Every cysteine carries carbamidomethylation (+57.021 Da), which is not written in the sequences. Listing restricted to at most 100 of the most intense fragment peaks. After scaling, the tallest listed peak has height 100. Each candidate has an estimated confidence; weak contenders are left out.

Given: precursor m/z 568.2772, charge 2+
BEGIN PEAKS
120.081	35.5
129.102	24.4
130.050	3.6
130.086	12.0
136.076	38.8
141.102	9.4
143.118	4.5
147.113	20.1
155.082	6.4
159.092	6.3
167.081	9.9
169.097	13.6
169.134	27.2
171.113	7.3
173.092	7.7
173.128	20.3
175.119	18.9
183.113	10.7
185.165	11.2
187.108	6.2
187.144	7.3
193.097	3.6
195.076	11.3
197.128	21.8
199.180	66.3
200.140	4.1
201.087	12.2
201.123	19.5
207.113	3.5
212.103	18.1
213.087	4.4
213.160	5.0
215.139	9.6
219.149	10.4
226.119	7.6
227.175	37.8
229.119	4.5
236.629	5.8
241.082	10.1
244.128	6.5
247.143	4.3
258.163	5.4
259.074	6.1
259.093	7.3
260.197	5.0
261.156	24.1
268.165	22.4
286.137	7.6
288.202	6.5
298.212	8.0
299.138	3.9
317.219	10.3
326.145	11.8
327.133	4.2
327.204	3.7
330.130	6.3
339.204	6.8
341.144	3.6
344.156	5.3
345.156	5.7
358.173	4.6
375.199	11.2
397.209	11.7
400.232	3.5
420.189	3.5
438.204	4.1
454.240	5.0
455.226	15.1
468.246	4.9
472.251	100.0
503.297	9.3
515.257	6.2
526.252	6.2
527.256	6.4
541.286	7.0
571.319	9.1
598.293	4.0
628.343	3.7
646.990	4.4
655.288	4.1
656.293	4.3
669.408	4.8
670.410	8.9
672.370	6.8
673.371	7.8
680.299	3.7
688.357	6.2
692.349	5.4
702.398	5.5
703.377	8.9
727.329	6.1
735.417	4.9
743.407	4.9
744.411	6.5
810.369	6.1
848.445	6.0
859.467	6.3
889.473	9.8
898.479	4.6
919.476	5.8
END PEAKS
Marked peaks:
129.102  y_1-H2O
130.086  y_1-NH3
147.113  y_1
159.092  imm. W
213.087  b_2-CH4SO
259.074  b_2-H2O
260.197  y_2
317.219  y_3
503.297  y_4
859.467  y_7
ID: EM[Oxidation]ENLWGIK (highly likely)
Chemical formula: C50H78N12O16S | Theoretical neutral mass: 1134.5379 Da | Error: +1.7 ppm | Explained intensity: 10% | Backbone bonds with an ion: 5 of 8 | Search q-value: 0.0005 | Source protein: Intermembrane lipid transfer protein VPS13C (VPS13C, Q709C8) | Species: Homo sapiens | Precursor neutral mass: 1134.540 Da | Stretches of unproven order: E1-M2, E3-L5

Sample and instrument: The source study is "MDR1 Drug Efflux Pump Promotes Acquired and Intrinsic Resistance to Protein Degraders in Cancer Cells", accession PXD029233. Species sampled: Homo sapiens. Experimental condition: strain: SUM159; material: cancer cells; resistance: MZ1-resistant; extract: total proteome. Protein cleavage by trypsin. Peptide fragmentation: HCD.